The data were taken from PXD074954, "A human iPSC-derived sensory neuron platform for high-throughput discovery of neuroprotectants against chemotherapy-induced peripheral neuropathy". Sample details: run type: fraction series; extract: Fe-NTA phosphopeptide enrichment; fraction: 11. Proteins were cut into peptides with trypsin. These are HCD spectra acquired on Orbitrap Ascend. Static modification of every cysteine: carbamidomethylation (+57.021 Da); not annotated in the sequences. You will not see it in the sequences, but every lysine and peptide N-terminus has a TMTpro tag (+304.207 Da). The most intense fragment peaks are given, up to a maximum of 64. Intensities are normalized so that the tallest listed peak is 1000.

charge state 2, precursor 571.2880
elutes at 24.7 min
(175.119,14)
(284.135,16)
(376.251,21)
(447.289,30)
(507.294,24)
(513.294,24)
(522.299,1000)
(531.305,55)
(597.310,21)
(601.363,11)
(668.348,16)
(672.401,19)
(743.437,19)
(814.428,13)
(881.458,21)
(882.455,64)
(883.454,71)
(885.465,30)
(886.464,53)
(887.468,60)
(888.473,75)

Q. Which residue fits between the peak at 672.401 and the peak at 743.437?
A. It works out to 71.036, which fits alanine (A) (residue mass 71.037).

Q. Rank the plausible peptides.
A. AAPGAAGS[Phospho]R (near certain)

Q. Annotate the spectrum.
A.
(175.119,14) y1
(284.135,16) ?
(376.251,21) b1
(447.289,30) b2
(507.294,24) ?
(513.294,24) ?
(522.299,1000) p-H3PO4^2
(531.305,55) ?
(597.310,21) y7-H3PO4
(601.363,11) b4
(668.348,16) y8-H3PO4
(672.401,19) b5
(743.437,19) b6
(814.428,13) ?
(881.458,21) ?
(882.455,64) ?
(883.454,71) ?
(885.465,30) ?
(886.464,53) ?
(887.468,60) ?
(888.473,75) ?

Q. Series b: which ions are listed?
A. b1, b2, b4, b5 and b6.